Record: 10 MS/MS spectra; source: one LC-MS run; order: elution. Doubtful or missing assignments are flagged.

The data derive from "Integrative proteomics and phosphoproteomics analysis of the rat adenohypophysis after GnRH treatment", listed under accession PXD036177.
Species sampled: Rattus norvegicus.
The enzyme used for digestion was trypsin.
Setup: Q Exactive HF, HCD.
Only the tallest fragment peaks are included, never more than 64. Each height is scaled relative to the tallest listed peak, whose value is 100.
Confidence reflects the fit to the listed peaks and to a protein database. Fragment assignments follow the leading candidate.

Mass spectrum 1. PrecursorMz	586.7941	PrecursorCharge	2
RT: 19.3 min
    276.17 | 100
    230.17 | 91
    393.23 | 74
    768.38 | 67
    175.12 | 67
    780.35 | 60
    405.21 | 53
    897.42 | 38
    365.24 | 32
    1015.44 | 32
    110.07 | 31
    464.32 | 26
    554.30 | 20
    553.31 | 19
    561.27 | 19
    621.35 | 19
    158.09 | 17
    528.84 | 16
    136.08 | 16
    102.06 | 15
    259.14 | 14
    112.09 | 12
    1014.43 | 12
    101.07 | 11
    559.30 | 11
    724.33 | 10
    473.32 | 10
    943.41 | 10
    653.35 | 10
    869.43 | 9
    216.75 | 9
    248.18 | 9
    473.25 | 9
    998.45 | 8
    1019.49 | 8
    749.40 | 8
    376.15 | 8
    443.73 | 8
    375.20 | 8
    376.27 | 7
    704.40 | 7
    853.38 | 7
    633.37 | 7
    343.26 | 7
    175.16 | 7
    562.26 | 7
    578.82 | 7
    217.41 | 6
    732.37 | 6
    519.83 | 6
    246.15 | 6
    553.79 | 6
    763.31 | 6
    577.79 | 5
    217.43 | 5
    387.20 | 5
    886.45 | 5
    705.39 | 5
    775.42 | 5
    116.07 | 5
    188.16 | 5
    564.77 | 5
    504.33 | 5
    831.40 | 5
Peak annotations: 175.12 is y1+ +R | 276.17 is y2+ +T | 405.21 is y3+ +E | 780.35 is y6+ +PYD | 393.23 is b1+ +(tmt)-Y | 653.35 is b3+ +PY | 768.38 is b4+ +D | 897.42 is b5+ +E | 158.09 is y1-NH3+ | 259.14 is y2-NH3+ | 387.20 is y3-H2O+ | 365.24 is a1+ | 577.79 is prec-H2O++ | 376.15 is internal-PYD | 102.06 is imm(E) | 112.09 is imm(R-NH3) | 136.08 is imm(Y) | 230.17 is intact tag
Call: (tmt)-YPYDETR (95%)
Share of listed intensity explained: 60%
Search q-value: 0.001
Organism: Rattus norvegicus

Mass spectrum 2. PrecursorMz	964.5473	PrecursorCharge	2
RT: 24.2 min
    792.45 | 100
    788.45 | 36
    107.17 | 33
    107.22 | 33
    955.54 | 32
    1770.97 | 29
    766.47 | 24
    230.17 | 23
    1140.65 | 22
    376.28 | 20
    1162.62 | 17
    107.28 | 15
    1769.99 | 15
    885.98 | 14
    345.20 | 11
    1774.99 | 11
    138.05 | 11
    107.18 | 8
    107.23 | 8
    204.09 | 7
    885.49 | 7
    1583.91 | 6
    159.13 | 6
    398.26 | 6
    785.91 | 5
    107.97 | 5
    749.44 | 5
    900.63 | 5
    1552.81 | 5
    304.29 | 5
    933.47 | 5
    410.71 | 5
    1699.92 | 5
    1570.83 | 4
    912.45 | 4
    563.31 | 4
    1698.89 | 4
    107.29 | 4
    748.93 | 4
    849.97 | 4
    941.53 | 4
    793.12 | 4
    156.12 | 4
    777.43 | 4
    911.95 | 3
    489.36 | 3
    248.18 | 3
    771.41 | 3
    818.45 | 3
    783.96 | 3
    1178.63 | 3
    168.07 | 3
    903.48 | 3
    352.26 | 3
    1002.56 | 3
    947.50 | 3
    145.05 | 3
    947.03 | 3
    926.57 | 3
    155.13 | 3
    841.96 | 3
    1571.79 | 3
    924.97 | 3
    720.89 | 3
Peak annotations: 376.28 is y1+ +K(tmt) | 489.36 is y2+ +L | 766.47 is y4+ +NY | 903.48 is y5+ +D(na) | 1002.56 is y6+ +V | 748.93 is y8++ +HK(tmt) | 1583.91 is y9+ +S | 792.45 is y9++ | 345.20 is b1+ +(tmt)-D | 1162.62 is b6+ | 1552.81 is b9+ +NYL | 749.44 is y4-NH3+ | 955.54 is prec-H2O++ | 230.17 is intact tag
Call: (tmt)-DSHK(tmt)VDNYLK(tmt), carrying a sodium ion in place of a proton (+21.982 Da) at an undetermined site (90%)
Organism: Rattus norvegicus

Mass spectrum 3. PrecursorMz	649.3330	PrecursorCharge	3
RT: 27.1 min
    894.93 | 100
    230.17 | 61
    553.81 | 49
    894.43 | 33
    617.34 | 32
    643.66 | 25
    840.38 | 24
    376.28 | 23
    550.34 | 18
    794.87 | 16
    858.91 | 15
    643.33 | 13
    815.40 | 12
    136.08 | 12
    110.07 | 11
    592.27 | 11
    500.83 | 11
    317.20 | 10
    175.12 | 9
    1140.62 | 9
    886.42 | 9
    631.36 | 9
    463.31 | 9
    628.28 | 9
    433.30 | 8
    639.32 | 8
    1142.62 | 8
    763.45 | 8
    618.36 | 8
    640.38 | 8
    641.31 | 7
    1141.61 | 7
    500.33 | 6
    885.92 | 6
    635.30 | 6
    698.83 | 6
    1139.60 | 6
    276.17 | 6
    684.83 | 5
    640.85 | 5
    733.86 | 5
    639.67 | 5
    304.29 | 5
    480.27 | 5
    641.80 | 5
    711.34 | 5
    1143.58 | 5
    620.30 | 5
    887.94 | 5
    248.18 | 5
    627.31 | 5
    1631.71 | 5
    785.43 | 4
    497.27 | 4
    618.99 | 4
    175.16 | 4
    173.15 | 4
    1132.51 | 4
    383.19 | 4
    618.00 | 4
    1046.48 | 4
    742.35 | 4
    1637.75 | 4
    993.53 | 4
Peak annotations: none
Call: unidentified

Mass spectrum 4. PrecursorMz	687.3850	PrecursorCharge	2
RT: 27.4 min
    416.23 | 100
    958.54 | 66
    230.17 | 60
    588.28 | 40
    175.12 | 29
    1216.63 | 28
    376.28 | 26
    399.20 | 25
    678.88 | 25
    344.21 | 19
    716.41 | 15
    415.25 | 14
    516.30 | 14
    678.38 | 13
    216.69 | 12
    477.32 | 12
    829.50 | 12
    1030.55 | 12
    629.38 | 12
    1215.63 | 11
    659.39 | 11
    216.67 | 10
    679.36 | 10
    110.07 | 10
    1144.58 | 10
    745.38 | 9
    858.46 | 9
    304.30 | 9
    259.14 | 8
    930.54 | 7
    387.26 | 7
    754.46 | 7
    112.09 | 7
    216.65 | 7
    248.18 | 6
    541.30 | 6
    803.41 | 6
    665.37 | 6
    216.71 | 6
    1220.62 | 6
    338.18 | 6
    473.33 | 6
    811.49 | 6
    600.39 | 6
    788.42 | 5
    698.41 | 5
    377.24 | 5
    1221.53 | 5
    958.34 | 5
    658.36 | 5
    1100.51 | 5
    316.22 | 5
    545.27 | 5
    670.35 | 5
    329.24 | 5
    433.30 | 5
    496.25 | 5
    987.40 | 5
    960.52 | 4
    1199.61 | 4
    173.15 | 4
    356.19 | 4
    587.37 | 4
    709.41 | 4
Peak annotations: 175.12 is y1+ +R | 416.23 is y4+ +PGS | 545.27 is y5+ +E | 745.38 is y7+ +SL | 858.46 is y8+ +L | 1030.55 is y10+ +AT | 344.21 is b1+ +(tmt)-N | 415.25 is b2+ +A | 516.30 is b3+ +T | 629.38 is b4+ +L | 716.41 is b5+ +S | 829.50 is b6+ +L | 958.54 is b7+ +E | 399.20 is y4-NH3+ | 698.41 is b5-H2O+ | 811.49 is b6-H2O+ | 316.22 is a1+ | 387.26 is a2+ | 678.38 is prec-H2O++ | 112.09 is imm(R-NH3) | 230.17 is intact tag
Call: (tmt)-NATLSLEPGSR (99%)
Share of listed intensity explained: 54%
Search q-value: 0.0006
Organism: Rattus norvegicus

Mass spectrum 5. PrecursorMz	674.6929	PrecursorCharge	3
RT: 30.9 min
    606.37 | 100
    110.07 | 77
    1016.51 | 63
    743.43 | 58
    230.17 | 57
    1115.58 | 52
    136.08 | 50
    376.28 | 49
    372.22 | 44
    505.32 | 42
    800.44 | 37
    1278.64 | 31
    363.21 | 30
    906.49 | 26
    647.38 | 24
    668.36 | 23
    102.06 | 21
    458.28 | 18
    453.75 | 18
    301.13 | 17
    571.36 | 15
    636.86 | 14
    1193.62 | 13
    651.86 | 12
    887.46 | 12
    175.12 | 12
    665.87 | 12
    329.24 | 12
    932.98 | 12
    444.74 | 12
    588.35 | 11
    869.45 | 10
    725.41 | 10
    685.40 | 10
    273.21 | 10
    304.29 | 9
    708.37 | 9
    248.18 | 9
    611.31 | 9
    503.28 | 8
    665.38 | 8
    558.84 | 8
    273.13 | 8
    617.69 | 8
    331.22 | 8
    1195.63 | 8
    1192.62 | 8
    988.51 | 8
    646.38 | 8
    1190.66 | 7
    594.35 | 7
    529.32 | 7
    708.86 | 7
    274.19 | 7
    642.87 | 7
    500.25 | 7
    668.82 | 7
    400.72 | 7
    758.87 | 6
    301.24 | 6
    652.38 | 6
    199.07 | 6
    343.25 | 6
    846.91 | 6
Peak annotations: 376.28 is y1+ +K(tmt) | 505.32 is y2+ +E | 606.37 is y3+ +T | 743.43 is y4+ +H | 372.22 is y4++ | 906.49 is y5+ +Y | 453.75 is y5++ | 503.28 is y6++ +V | 611.31 is y8++ +SE | 668.82 is y9++ +D | 846.91 is y12++ +EIN | 329.24 is b1+ +(tmt)-V | 458.28 is b2+ +E | 571.36 is b3+ +I | 685.40 is b4+ +N | 800.44 is b5+ +D | 887.46 is b6+ +S | 1016.51 is b7+ +E | 1115.58 is b8+ +V | 1278.64 is b9+ +Y | 708.37 is b10++ +H | 758.87 is b11++ +T | 588.35 is y3-H2O+ | 725.41 is y4-H2O+ | 363.21 is y4-H2O++ | 444.74 is y5-H2O++ | 869.45 is b6-H2O+ | 301.24 is a1+ | 988.51 is a7+ | 668.36 is prec-H2O+++ | 273.13 is internal-YH-CO | 301.13 is internal-YH | 102.06 is imm(E) | 110.07 is imm(H) | 136.08 is imm(Y) | 230.17 is intact tag
Call: (tmt)-VEINDSEVYHTEK(tmt) with an M+1 precursor (99%)
Share of listed intensity explained: 79%
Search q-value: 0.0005
Organism: Rattus norvegicus

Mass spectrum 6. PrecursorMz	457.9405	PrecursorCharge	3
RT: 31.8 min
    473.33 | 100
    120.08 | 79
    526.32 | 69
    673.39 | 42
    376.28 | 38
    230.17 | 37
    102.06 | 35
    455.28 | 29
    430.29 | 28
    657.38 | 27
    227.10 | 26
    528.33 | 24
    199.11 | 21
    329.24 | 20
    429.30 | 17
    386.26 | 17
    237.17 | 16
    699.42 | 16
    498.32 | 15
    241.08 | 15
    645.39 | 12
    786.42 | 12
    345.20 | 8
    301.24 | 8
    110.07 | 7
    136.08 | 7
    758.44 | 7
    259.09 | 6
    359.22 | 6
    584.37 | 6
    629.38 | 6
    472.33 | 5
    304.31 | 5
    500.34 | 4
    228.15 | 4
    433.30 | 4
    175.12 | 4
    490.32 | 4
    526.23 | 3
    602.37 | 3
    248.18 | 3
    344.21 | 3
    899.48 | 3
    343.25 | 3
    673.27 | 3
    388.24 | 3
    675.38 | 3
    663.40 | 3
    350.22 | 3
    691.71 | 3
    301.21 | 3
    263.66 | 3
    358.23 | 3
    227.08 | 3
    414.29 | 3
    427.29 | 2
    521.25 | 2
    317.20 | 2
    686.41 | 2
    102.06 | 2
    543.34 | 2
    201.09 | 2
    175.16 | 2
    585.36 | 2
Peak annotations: 376.28 is y1+ +K(tmt) | 473.33 is y2+ +P | 237.17 is y2++ | 602.37 is y3+ +E | 699.42 is y4+ +P | 350.22 is y4++ | 455.28 is b2+ +(tmt)-PQ | 526.32 is b3+ +A | 673.39 is b4+ +F | 899.48 is b6+ +PE | 584.37 is y3-H2O+ | 427.29 is a2+ | 498.32 is a3+ | 645.39 is a4+ | 199.11 is internal-PE-CO | 227.10 is internal-PE | 102.06 is imm(E) | 120.08 is imm(F) | 230.17 is intact tag
Call: (tmt)-PQAFPEPK(tmt) (99%)
Share of listed intensity explained: 65%
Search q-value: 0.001
Organism: Rattus norvegicus

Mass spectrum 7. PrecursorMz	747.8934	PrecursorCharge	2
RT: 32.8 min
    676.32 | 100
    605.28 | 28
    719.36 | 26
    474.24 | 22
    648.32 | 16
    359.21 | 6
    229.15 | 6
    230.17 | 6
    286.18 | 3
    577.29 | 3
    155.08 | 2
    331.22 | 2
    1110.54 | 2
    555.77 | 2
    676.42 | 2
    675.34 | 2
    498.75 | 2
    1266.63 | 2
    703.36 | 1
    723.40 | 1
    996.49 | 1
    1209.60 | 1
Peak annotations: 229.15 is y2+ +PL | 286.18 is y3+ +G | 723.40 is b4+ | 996.49 is b7+ +TGD | 498.75 is b7++ | 1110.54 is b8+ +N | 555.77 is b8++ | 1209.60 is b9+ +V | 1266.63 is b10+ +G | 230.17 is intact tag
Call: (tmt)-HNELTGDNVGPL (90%)
Share of listed intensity explained: 11%
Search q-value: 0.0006
Organism: Rattus norvegicus

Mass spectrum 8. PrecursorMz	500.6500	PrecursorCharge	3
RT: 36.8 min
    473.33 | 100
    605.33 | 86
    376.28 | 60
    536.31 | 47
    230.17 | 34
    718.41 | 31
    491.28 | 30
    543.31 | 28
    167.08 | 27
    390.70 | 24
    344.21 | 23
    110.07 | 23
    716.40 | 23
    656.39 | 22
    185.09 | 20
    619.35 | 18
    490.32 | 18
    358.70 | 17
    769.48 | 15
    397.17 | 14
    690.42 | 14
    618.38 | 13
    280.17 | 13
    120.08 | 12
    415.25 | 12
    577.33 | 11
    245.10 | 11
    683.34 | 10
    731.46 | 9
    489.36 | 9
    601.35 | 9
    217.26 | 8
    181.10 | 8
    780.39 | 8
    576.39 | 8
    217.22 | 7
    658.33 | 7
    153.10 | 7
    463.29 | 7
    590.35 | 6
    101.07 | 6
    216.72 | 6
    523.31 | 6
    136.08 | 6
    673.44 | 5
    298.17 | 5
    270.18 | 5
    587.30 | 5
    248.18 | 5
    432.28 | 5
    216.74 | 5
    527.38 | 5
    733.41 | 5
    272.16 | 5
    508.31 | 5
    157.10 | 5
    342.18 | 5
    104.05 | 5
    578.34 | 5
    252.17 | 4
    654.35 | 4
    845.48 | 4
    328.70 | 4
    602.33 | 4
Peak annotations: 376.28 is y1+ +K(tmt) | 490.32 is y2+ +N | 618.38 is y3+ +Q | 731.46 is y4+ +L | 415.25 is b2+ +(tmt)-AN | 543.31 is b3+ +Q | 656.39 is b4+ +L | 769.48 is b5+ +L | 601.35 is y3-NH3+ | 101.07 is imm(Q) | 230.17 is intact tag
Call: (tmt)-ANQLLLQNK(tmt) (95%)
Share of listed intensity explained: 23%
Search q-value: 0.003
Organism: Rattus norvegicus

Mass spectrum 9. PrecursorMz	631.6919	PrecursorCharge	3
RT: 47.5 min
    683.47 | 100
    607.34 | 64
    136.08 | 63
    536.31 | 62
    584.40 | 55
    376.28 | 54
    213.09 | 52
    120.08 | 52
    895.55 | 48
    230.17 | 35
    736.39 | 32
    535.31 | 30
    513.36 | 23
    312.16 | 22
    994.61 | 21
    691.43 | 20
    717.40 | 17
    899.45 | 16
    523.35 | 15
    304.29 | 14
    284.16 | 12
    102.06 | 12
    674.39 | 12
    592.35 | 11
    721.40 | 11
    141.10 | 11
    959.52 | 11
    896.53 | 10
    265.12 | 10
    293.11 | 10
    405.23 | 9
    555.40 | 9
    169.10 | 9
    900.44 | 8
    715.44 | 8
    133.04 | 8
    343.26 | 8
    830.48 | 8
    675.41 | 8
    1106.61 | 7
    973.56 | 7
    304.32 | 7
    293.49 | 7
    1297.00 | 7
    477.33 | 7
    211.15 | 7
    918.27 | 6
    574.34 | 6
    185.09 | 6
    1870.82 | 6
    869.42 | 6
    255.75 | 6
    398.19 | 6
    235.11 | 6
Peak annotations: 376.28 is y1+ +K(tmt) | 536.31 is y2+ +C(cam) | 607.34 is y3+ +A | 736.39 is y4+ +E | 899.45 is y5+ +Y | 343.26 is b1+ +(tmt)-I | 513.36 is b3+ +GI | 584.40 is b4+ +A | 683.47 is b5+ +V | 895.55 is b7+ +PD | 994.61 is b8+ +V | 185.09 is internal-PD-CO | 213.09 is internal-PD | 265.12 is internal-YE-CO | 293.11 is internal-YE | 312.16 is internal-VPD | 102.06 is imm(E) | 133.04 is imm(C(cam)) | 136.08 is imm(Y) | 230.17 is intact tag
Call: (tmt)-IGIAVPDVYEAC(cam)K(tmt) (99%)
Share of listed intensity explained: 65%
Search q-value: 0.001
Organism: Rattus norvegicus

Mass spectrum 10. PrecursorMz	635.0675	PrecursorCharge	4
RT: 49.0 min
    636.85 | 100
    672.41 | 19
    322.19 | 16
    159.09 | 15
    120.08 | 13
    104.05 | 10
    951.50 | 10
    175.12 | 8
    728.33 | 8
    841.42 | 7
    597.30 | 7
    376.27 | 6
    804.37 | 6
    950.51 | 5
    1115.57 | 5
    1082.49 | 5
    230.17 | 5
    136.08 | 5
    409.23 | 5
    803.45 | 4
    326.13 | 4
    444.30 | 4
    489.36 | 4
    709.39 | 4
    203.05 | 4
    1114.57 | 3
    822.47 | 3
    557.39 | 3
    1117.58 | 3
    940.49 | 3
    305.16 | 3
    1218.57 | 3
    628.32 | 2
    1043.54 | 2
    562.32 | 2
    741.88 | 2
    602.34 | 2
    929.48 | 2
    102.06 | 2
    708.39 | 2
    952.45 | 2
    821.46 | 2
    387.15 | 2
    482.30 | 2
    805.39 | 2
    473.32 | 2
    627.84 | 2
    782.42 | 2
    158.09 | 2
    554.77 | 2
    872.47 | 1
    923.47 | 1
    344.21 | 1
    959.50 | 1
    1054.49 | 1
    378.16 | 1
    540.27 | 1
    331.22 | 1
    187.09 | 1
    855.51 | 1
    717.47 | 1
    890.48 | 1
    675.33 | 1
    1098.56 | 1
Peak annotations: 175.12 is y1+ +R | 409.23 is y3+ +PH | 540.27 is y4+ +M | 597.30 is y5+ +G | 728.33 is y6+ +M | 841.42 is y7+ +I | 940.49 is y8+ +V | 1218.57 is y10+ +DY | 331.22 is b1+ +(tmt)-T | 444.30 is b2+ +I | 557.39 is b3+ +I | 672.41 is b4+ +D | 803.45 is b5+ +M | 890.48 is b6+ +S | 158.09 is y1-NH3+ | 872.47 is b6-H2O+ | 959.50 is b7-H2O+ | 378.16 is internal-VDY | 387.15 is internal-N(deam)GVD | 104.05 is imm(M) | 136.08 is imm(Y) | 230.17 is intact tag
Call: (tmt)-TIIDMSSAN(deam)GVDYVIMGMPHR (90%)
Share of listed intensity explained: 29%
Organism: Rattus norvegicus